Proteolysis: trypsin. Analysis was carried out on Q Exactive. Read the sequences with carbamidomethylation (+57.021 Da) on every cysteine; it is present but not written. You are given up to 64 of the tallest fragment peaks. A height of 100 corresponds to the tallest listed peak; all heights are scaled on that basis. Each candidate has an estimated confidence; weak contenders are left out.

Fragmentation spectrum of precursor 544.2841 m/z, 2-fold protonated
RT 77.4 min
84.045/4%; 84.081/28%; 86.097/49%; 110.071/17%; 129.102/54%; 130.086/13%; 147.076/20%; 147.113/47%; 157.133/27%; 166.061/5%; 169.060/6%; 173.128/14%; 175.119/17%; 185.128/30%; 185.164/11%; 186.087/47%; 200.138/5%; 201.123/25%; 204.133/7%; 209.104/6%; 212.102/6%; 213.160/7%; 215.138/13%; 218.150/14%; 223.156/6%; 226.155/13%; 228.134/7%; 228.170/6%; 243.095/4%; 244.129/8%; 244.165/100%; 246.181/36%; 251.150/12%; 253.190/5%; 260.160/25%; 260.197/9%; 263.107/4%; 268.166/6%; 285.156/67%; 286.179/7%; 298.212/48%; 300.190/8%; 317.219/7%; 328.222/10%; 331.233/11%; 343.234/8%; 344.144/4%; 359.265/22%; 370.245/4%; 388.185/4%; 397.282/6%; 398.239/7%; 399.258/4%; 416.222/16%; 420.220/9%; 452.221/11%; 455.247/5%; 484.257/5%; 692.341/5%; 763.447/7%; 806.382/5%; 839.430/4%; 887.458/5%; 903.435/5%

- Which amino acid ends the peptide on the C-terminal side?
  K = lysine.

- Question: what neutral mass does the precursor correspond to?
  1086.554 Da, the result of (m/z minus 1.00728) times 2.

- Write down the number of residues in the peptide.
  Residue count: 10.

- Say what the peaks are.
  y1-H2O 129.102; imm L/I 86.097; y1 147.113; b2 185.128; imm K-NH3 84.081; a2 157.133; y1-NH3 130.086; y8++ 452.221; y8-CH4SO++ 420.220; y2 204.133; y7 806.382; y6 692.341; y8 903.435; y8-CH4SO 839.430; imm Q-NH3 84.045

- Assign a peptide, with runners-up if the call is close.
    AIPNNQVM(+15.99)GK (0.99)

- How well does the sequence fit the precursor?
  Using the theoretical m/z of 544.2819, one obtains an error of +4.1 ppm.

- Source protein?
  Endothelial differentiation-related factor 1 homolog (edf1, Q6PBY3), residues 113 to 122.